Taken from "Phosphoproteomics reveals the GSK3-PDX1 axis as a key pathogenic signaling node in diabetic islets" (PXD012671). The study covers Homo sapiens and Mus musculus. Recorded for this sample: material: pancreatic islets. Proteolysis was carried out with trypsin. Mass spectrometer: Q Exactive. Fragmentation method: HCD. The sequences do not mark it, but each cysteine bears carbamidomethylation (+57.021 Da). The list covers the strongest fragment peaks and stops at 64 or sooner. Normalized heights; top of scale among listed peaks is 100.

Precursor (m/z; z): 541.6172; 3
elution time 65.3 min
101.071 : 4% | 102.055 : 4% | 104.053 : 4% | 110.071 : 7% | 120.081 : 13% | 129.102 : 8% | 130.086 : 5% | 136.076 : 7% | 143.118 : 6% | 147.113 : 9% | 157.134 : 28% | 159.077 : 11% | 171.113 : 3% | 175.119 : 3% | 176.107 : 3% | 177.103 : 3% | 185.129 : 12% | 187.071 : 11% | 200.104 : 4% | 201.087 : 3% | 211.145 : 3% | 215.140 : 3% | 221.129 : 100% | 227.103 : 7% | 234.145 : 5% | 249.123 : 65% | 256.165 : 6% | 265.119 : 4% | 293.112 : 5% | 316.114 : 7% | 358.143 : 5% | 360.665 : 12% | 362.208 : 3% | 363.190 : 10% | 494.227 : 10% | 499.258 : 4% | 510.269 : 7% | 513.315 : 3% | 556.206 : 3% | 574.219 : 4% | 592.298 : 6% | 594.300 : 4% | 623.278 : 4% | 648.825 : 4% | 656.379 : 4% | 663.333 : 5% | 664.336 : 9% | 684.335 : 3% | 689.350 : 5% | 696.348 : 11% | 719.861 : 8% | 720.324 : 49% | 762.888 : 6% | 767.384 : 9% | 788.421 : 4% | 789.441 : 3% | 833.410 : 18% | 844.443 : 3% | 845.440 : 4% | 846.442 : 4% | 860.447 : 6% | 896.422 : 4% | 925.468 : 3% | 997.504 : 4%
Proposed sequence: ALAALEEHVADENLK
Est. probability: 0.99
Modified residues: none
Calculated mass: 1621.8312 Da
Precursor error: -0.8 ppm
Share of listed intensity explained: 18%
Cleavages seen: 7 of 14
Species: Homo sapiens
Measured neutral mass: 1621.830 Da
Order not fixed by the main ion series: A1-L2, L5-E7, A10-L14
What each peak is: 102.055 imm. E, 110.071 imm. H, 129.102 y1-H2O, 130.086 y1-NH3, 147.113 y1, 157.134 a2, 185.129 b2, 256.165 b3, 648.825 y11++, 684.335 y12++, 689.350 y6, 719.861 y13++, 788.421 y7, 925.468 y8
Probably co-isolated: TFLPEMSEK (2+), giving 249.123 b2, 362.208 b3, 363.190 y3, 494.227 y4, 720.324 y6, 833.410 y7